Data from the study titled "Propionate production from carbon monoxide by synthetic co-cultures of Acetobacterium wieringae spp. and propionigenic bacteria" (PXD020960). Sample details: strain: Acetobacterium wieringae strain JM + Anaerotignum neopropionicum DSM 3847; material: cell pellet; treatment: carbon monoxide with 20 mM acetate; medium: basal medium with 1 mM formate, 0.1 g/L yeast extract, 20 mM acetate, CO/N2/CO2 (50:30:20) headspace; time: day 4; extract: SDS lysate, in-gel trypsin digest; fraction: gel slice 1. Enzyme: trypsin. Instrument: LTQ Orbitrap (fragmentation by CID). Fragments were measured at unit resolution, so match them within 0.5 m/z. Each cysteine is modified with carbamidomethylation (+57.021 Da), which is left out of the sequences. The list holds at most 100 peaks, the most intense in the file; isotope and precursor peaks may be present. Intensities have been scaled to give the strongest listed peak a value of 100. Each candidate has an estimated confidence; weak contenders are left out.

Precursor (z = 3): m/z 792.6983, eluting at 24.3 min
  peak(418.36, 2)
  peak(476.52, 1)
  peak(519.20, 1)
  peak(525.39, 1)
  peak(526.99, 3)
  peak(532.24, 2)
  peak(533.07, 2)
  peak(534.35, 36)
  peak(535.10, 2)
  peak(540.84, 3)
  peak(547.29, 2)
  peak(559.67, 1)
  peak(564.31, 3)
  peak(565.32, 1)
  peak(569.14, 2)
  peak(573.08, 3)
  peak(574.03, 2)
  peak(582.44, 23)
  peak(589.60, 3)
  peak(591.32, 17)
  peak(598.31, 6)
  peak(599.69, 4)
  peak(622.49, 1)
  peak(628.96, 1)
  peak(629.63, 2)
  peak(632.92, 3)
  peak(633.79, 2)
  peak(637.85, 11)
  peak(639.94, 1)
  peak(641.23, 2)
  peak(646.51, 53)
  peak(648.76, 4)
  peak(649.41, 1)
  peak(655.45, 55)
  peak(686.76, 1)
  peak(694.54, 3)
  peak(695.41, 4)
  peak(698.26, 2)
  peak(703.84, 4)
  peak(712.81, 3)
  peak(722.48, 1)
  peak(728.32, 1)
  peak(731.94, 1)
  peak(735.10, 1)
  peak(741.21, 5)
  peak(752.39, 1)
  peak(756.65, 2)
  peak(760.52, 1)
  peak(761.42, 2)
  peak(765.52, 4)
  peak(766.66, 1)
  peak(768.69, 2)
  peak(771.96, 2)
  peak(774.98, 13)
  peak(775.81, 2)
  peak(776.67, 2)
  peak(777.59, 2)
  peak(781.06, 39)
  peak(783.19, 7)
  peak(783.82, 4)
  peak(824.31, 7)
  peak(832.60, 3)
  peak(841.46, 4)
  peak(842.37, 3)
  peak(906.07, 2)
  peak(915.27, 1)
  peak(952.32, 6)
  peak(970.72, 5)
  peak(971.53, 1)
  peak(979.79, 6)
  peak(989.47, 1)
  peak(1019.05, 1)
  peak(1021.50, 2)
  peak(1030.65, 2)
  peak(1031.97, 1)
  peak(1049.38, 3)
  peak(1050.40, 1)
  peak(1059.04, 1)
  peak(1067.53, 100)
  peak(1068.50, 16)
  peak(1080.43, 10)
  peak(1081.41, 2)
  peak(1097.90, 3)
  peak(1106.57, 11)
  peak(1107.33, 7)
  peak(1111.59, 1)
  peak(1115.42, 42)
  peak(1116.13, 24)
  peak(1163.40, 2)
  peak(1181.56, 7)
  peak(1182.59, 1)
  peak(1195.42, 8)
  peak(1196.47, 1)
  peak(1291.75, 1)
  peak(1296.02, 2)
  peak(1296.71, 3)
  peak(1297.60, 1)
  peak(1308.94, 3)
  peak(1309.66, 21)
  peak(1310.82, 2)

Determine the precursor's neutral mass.
Take the m/z, subtract 1.00728, multiply what remains by 3, and you get 2375.073 Da.

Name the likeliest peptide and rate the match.
HPPSFEEQQTQPEM(+15.99)FETGIK
Reliability: 0.99
Other contenders: none in contention

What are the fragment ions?
m/z 418.36: y4+
m/z 534.35: y9++
m/z 582.44: b10-H2O++
m/z 591.32: b10++
m/z 598.31: y10++
m/z 646.51: b11-H2O++
m/z 648.76: y11++
m/z 655.45: b11++
m/z 712.81: y12++
m/z 824.31: b7+
m/z 1030.65: b17++
m/z 1067.53: y9+
m/z 1068.50: y9+ M+1
m/z 1080.43: b9+
m/z 1081.41: b9+ M+1
m/z 1106.57: b19-H2O++
m/z 1115.42: b19++
m/z 1181.56: b10+
m/z 1182.59: b10+ M+1
m/z 1195.42: y10+
m/z 1196.47: y10+ M+1
m/z 1296.71: y11+
m/z 1297.60: y11+ M+1
m/z 1309.66: b11+
m/z 1310.82: b11+ M+1